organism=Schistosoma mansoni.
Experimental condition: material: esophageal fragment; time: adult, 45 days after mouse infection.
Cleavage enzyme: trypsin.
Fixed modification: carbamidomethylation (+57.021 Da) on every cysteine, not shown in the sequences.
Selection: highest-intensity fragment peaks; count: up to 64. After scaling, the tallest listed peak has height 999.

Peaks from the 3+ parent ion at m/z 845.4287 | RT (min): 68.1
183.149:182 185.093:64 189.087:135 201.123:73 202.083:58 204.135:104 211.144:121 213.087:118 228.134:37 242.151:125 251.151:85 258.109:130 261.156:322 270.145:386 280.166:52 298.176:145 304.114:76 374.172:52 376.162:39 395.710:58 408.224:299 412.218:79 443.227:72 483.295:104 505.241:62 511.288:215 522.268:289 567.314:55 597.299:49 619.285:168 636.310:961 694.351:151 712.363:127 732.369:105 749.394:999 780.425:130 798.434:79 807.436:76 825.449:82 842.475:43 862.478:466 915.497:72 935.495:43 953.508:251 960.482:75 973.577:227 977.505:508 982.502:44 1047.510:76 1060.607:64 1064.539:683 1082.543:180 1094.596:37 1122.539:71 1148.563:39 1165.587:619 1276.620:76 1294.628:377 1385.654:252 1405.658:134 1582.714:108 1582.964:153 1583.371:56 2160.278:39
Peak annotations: y2 +GK at 204.135, y3 +G at 261.156, y4 +F at 408.224, y5 +N at 522.268, y6 +N at 636.310, y7 +I at 749.394, y8 +I at 862.478, y9 +D at 977.505, y10 +S at 1064.539, y11 +T at 1165.587, y12 +E at 1294.628, b2 +TS at 189.087, b9 at 798.434, y5-NH3 at 505.241, y6-NH3 at 619.285, y7-NH3 at 732.369, y9-NH3 at 960.482, y10-NH3 at 1047.510, y11-NH3 at 1148.563, y12-H2O at 1276.620, y13-NH3 at 1405.658, b3-H2O at 270.145, b6-H2O at 567.314, b9-H2O at 780.425, int(PL-CO) at 183.149, int(LS) at 201.123, int(SGG) at 202.083, int(PL) at 211.144, int(IN) at 228.134, int(LQ) at 242.151, int(QE) at 258.109, int(PLS-H2O) at 280.166, int(PLS) at 298.176, int(TSD) at 304.114, int(NNF) at 376.162, int(PLSGG) at 412.218, int(PLSGGV) at 511.288
Interpretation: TSVPLSGGVGGSLQETSDIINNFGGK, 99%
PTMs: none
Matched intensity: 76%
Bonds covered: 13 of 25
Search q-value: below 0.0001
Source protein: Dehydrogenase/reductase SDR family member 1 (A0A5K4F1L1)
Protein positions: 39-64
Species: Schistosoma mansoni